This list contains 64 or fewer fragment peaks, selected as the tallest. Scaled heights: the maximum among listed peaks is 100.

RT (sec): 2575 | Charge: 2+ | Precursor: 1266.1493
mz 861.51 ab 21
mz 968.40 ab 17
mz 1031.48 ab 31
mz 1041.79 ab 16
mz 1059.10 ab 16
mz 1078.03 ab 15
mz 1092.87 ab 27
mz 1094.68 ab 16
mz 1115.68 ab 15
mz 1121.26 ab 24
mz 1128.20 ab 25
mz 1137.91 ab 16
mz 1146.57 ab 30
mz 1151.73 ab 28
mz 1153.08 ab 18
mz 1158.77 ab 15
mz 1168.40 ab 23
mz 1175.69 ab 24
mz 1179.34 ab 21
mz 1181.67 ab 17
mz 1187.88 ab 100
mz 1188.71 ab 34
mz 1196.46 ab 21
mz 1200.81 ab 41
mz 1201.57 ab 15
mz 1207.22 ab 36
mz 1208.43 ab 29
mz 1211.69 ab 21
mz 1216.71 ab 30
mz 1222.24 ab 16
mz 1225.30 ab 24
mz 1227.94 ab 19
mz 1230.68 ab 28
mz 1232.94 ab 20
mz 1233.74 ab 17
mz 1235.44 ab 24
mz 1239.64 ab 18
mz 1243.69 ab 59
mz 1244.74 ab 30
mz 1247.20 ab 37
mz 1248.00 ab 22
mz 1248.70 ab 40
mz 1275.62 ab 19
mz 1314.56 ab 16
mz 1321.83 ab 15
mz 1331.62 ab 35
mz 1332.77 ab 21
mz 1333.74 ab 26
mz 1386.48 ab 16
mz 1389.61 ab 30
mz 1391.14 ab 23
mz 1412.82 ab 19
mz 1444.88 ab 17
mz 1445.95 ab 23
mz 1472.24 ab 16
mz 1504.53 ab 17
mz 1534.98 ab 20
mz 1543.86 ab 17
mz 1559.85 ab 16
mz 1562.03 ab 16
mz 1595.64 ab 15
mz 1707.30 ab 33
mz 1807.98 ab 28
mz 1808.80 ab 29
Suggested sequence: GVPQ(deam)IEVTFDIDANGILNVTATDK
How sure: 30%
Close rivals: GVPQIEVTFDIDANGILNVTATDK picked at isotope +1 (25%); GVPQIEVTFDIDAN(deam)GILNVTATDK (10%); another sequence or form (35%)
Measured neutral mass: 2530.284 Da
Peaks accounted for, taking the likeliest candidate: 861.51 = y8, 1031.48 = y10, 1216.71 = y12, 1331.62 = y13, 1444.88 = y14, 1559.85 = y15, 1807.98 = y17, 1200.81 = b11, 1332.77 = y13 13C, 1808.80 = y17 13C

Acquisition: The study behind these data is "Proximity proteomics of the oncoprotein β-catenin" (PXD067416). The sample was sourced from Homo sapiens. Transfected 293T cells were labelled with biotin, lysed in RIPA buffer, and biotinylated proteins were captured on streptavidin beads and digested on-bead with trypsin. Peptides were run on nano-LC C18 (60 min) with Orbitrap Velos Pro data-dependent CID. Sample details: strain: HEK293T; material: cells, streptavidin pull-down of biotinylated proteins; treatment: biotin; dose: 50 µM biotin; time: 18 h biotin labelling; medium: DMEM with 10% fetal bovine serum. The enzyme used for digestion was trypsin. The instrument was LTQ Orbitrap Velos, and the fragmentation method was CID. MS2 resolution: low (0.5 m/z tolerance).